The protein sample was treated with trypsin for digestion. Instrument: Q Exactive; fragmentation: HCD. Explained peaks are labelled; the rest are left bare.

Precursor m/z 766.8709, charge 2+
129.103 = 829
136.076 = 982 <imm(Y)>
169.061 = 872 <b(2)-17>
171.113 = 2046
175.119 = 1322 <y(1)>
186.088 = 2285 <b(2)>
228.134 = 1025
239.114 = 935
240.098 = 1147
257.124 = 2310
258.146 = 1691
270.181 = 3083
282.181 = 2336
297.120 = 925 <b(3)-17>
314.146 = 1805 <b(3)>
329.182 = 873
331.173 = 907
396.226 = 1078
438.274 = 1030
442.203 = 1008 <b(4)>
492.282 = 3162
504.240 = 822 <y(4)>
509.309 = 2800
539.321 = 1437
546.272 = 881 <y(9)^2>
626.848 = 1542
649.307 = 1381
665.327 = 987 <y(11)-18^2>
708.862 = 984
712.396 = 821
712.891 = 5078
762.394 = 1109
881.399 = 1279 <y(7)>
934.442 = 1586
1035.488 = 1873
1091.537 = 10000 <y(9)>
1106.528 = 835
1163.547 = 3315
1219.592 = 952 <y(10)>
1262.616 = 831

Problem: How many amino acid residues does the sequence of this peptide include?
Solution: It contains 13 residues.

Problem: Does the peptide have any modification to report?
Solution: No, there is none to report.

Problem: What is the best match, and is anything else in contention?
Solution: GQQQPIDYVEAER 0.99
Probable co-eluting peptide: VAVVGATGDIGSAVC(cam)R [z=2] - b(2) 171.113, b(3) 270.181, y(6) 649.307, y(7) 762.394, y(9) 934.442, y(10) 1035.488, y(11) 1106.528, y(12) 1163.547, y(13) 1262.616